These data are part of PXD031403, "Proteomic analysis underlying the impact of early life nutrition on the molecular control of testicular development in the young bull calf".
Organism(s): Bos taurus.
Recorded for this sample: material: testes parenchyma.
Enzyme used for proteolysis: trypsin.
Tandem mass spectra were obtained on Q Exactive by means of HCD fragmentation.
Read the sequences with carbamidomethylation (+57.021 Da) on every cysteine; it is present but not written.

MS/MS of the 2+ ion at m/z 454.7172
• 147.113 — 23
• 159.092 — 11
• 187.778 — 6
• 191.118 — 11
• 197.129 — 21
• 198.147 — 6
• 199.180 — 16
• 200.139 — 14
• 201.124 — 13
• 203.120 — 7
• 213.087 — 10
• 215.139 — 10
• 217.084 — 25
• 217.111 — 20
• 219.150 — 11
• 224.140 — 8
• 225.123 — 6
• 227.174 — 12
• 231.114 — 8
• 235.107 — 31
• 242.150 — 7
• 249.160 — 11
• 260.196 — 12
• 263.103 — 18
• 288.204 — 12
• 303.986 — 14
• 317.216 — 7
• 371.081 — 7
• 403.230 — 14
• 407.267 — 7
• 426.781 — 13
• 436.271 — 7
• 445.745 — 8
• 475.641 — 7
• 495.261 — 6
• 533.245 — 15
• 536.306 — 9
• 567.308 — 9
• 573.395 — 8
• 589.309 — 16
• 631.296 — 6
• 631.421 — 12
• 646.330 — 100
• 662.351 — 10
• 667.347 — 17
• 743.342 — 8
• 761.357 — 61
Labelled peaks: 159.092 -> imm(W); 235.107 -> a(2)+; 263.103 -> b(2)+; 288.204 -> y(2)+; 403.230 -> y(3)+; 589.309 -> y(4)+; 646.330 -> y(5)+; 743.342 -> y(6)-H2O+; 761.357 -> y(6)+
Match: FDGWDRL
Posterior probability: 99%
Calculated monoisotopic mass: 907.4188 Da
Error: +1.1 ppm
Intensity explained: 39%
Protein: NAD-dependent protein deacetylase (SIRT3, G5E521)
Taxon: Bos taurus